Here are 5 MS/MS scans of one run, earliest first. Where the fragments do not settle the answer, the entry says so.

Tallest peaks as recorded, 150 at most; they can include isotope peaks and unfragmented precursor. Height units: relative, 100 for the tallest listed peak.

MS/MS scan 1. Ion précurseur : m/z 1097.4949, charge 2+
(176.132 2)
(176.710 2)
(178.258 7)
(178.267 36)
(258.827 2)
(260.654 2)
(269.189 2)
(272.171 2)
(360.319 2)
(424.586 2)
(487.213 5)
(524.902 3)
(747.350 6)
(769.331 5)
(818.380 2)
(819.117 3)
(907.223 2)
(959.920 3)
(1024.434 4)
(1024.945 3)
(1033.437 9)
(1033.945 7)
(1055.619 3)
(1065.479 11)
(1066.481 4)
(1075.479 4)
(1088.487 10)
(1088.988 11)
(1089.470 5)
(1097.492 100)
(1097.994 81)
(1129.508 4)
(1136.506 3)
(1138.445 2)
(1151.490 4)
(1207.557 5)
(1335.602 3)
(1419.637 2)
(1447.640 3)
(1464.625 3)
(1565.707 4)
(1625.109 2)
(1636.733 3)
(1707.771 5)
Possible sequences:
1) KGEGDAATEQAAPQAPASSEEK with a sodium ion in place of a proton (+21.982 Da); the site is not settled	90%
From protein: Neuromodulin (GAP43, A0A8I5N5I7); Protein positions: 148-169; Observed mass: 2192.975 Da
Fragment ions:
y7 769.33
y10 1065.48
y11 1136.51
y12 1207.56
y13 1335.60
y15 1565.71
y16 1636.73
y17 1707.77
y21++ 1033.44
b5 487.21
b12 1129.51
b20++ 959.92
b21++ 1024.43
y14-NH3 1447.64
prec-H2O++ 1088.49
prec++ 1097.49
y21++ iso1 1033.95
y10 iso1 1066.48
prec-H2O++ iso1 1088.99
prec++ iso1 1097.99

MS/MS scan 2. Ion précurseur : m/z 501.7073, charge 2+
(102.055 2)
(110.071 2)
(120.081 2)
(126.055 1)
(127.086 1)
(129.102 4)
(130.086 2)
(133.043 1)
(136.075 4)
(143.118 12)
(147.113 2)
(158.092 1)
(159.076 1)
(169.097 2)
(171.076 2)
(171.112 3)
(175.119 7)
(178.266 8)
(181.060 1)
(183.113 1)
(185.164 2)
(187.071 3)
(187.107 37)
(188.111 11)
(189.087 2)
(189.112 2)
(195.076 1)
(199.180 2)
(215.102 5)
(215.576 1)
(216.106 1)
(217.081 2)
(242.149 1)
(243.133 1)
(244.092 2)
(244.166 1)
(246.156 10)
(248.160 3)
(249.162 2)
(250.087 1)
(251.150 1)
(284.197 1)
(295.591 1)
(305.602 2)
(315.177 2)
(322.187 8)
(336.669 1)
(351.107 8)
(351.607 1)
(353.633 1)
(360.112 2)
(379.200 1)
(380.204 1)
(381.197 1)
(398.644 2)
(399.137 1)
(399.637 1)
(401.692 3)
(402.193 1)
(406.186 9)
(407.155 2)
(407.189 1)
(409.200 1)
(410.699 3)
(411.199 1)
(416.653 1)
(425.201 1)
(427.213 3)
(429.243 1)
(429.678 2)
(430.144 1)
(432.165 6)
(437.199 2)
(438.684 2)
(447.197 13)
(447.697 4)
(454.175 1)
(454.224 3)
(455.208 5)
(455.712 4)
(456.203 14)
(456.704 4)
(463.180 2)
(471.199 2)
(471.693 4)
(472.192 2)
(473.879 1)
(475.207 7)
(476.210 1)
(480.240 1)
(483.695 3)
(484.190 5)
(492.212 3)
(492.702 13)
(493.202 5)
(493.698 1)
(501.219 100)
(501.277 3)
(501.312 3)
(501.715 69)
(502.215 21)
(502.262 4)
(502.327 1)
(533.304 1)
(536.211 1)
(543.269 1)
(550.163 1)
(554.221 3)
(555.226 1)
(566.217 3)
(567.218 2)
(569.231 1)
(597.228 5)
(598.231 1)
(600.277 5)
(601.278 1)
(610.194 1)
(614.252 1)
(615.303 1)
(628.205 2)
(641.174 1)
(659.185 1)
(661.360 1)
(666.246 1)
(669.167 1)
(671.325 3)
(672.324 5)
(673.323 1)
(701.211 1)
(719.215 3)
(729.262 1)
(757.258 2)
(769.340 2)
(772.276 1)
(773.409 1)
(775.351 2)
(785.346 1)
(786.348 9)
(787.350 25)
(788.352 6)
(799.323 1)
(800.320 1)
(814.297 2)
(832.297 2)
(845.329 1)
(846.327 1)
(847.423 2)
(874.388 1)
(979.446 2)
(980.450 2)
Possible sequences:
1) GLLEC(+57.02)C(+57.02)AR, carrying an aluminium ion in place of three protons (+23.958 Da) at an undetermined site	90%
From protein: Myelin proteolipid protein (PLP1, A0A096NXY6); Protein positions: 2-9; Observed mass: 1001.400 Da
Fragment ions:
y1 175.12
y2 246.16
y3 406.19
y4 566.22
y5 719.22
y5++ 360.11
y6 832.30
y6++ 416.65
b2 171.11
b3 284.20
b4 437.20
b5 597.23
b6 757.26
y1-NH3 158.09
y5-H2O 701.21
y5-H2O++ 351.11
y6-H2O 814.30
a2 143.12
a4 409.20
a5 569.23
a6 729.26
prec-H2O++ 492.70
imm C(cam) 133.04
y5-H2O++ iso1 351.61
y3 iso1 407.19
prec-H2O++ iso1 493.20
y4 iso1 567.22
b5 iso1 598.23

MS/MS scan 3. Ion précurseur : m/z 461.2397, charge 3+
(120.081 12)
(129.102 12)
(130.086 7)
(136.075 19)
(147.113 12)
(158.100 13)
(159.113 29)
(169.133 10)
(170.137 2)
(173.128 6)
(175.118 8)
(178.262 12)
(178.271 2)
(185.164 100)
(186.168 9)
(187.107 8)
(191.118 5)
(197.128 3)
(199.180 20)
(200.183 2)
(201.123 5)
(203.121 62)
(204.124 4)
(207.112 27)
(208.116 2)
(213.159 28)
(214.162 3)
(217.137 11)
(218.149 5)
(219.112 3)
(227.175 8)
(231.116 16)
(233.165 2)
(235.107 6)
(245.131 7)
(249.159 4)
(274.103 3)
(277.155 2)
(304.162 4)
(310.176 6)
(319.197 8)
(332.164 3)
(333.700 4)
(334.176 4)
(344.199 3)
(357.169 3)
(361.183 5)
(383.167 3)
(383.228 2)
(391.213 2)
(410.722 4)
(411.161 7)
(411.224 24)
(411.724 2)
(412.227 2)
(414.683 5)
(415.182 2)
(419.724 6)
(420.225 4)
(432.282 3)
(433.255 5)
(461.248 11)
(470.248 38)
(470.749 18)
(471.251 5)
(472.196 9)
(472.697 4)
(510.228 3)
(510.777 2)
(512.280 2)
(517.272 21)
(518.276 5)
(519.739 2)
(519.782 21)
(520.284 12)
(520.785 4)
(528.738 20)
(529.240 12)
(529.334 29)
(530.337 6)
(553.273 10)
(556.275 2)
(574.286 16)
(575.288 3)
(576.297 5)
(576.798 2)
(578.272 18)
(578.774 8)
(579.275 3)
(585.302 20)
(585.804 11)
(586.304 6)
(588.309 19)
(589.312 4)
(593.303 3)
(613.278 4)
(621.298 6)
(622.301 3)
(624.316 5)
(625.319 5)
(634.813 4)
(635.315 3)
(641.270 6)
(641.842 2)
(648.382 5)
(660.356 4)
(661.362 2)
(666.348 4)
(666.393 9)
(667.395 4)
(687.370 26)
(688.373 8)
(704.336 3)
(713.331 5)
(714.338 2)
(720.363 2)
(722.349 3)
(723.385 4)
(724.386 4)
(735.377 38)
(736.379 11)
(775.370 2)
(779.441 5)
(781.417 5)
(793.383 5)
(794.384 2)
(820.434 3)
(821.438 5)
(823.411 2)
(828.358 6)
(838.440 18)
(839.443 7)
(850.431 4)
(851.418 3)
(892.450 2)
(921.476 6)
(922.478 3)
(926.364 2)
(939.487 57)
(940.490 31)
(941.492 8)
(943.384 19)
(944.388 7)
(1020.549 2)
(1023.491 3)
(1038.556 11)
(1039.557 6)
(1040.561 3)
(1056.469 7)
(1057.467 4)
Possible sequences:
1) ILVLDDTNH(+57.02)ER	30%
2) ILVLDDTNHE(+57.02)R	10%
The doubt is over which residue is modified.
Observed mass: 1380.697 Da
Fragment ions under the best match:
y1 175.12
y2 304.16
y5 713.33
y5++ 357.17
y6 828.36
y6++ 414.68
y7 943.38
y7++ 472.20
y8 1056.47
y8++ 528.74
y9++ 578.27
y10++ 634.81
b2 227.18
y7-NH3 926.36
a2 199.18
a2 iso1 200.18
y6++ iso1 415.18
y7++ iso1 472.70
y8++ iso1 529.24
y9++ iso1 578.77
y9++ iso2 579.28
y10++ iso1 635.32
y5 iso1 714.34
y7 iso1 944.39
y8 iso1 1057.47

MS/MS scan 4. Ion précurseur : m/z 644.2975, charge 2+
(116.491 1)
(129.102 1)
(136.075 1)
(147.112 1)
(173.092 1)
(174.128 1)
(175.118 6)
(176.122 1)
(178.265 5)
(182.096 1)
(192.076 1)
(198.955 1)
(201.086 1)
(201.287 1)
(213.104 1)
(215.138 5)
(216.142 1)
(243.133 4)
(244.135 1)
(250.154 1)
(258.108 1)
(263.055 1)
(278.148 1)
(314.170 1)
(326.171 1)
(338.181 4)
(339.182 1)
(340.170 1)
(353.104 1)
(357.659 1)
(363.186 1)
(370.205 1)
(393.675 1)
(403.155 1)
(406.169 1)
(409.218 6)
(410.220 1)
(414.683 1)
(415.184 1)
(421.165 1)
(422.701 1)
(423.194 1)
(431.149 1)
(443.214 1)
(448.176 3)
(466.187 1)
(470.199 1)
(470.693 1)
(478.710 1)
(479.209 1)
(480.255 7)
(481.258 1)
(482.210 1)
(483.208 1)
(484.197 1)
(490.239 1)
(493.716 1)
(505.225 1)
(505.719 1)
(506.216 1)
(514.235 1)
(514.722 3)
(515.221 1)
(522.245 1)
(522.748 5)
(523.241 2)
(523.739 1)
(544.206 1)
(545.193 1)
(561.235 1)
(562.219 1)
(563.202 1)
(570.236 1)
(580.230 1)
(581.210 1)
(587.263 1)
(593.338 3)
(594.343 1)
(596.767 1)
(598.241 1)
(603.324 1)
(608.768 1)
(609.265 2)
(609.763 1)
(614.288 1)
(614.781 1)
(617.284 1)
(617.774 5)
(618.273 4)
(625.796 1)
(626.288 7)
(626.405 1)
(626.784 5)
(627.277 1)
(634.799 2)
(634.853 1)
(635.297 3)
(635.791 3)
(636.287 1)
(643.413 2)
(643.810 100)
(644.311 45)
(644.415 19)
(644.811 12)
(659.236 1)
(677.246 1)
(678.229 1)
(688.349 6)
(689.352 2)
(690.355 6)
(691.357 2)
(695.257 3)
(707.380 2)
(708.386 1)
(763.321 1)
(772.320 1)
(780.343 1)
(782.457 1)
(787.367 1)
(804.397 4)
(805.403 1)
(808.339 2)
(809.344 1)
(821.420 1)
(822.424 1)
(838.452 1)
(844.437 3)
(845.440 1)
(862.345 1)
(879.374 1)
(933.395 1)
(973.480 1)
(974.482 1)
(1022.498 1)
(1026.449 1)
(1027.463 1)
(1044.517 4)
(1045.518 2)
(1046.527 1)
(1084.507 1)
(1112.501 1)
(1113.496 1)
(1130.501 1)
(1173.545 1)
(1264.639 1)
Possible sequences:
1) LEAENNLAAYR with an aluminium ion in place of three protons (+23.958 Da); the site is not settled	90%
From protein: Glial fibrillary acidic protein (GFAP, A0A2I3NFW1); Protein positions: 163-173; Observed mass: 1286.580 Da
Fragment ions:
y1 175.12
y2 338.18
y3 409.22
y4 480.26
y5 593.34
y6 707.38
y7 821.42
b2 243.13
b3 314.17
b5 581.21
b6 695.26
b7 808.34
b8 879.37
y6-NH3 690.36
y7-NH3 804.40
y8-H2O++ 478.71
y9-NH3++ 514.72
b5-H2O 563.20
b6-H2O 677.25
b6-NH3 678.23
b8-NH3 862.35
a2 215.14
a7 780.34
prec-H2O++ 635.30
int EA-CO 173.09
int EA 201.09
int NLAA 370.21
imm Y 136.08
y1 iso1 176.12
a2 iso1 216.14
b2 iso1 244.14
y2 iso1 339.18
y3 iso1 410.22
y8-H2O++ iso1 479.21
y4 iso1 481.26
y9-NH3++ iso1 515.22
y5 iso1 594.34
y6-NH3 iso1 691.36
y6 iso1 708.39
y7-NH3 iso1 805.40
b7 iso1 809.34
y7 iso1 822.42

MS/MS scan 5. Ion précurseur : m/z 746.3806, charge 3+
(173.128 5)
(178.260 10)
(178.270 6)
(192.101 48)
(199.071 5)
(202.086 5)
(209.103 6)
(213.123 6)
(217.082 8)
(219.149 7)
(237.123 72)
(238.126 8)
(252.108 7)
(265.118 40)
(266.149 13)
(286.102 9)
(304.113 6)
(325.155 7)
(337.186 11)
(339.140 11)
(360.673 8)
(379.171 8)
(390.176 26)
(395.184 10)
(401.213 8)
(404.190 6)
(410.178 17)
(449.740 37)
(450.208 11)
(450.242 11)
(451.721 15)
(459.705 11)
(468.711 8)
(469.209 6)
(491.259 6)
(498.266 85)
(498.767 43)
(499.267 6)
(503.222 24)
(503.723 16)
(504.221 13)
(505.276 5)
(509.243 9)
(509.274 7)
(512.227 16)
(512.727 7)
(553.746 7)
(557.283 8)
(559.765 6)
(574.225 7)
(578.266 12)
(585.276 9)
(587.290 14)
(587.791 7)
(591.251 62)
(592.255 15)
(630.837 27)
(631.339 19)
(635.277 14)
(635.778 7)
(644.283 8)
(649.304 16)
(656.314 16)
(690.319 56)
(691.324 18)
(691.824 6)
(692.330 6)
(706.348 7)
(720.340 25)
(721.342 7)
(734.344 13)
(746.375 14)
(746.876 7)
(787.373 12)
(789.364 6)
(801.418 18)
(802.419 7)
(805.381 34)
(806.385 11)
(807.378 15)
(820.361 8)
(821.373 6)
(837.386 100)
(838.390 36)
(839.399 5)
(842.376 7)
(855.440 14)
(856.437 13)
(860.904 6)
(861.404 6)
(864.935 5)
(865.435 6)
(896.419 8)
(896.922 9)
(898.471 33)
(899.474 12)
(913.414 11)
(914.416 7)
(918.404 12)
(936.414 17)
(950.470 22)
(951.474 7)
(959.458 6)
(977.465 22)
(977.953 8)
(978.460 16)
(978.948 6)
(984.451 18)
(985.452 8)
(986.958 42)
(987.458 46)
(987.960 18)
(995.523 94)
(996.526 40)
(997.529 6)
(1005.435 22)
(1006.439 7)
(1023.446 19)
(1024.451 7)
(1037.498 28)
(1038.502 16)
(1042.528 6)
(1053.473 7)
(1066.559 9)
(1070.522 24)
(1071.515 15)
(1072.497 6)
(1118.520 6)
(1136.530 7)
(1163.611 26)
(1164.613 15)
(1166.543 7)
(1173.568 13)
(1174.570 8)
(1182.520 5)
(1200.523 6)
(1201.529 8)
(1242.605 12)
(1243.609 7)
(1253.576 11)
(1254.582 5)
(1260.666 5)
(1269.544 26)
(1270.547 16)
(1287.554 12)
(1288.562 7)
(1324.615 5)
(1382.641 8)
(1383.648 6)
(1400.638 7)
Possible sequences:
1) TAPPAAPAGEGGPPAPPPNLTSNR	90%
Calculated monoisotopic mass: 2236.1236 Da; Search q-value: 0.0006; From protein: Vesicle associated membrane protein 2 (VAMP2, A0A2I3MTC2); Protein positions: 9-32; Observed mass: 2236.120 Da; Cleavage: one end was not made by the enzyme
Fragment ions:
y7 801.42
y7++ 401.21
y8 898.47
y8++ 449.74
y9 995.52
y9++ 498.27
y10 1066.56
y11 1163.61
y12 1260.67
y12++ 630.84
y18++ 864.94
b6 509.27
b12 977.47
b15 1242.61
b6-H2O 491.26
b12-H2O 959.46
prec+++ 746.38
int APP 266.15
int APPA 337.19
int PPAAPA 505.28
y8++ iso1 450.24
y9++ iso1 498.77
y9++ iso2 499.27
y12++ iso1 631.34
y7 iso1 802.42
y18++ iso1 865.44
y8 iso1 899.47
b12 iso1 978.46
y9 iso1 996.53
y9 iso2 997.53
y11 iso1 1164.61
b15 iso1 1243.61

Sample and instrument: Conditions of this sample: organism: Papio (baboon). Digestion of the proteins employed trypsin. Mass spectrometer Orbitrap Fusion Lumos, fragmentation HCD.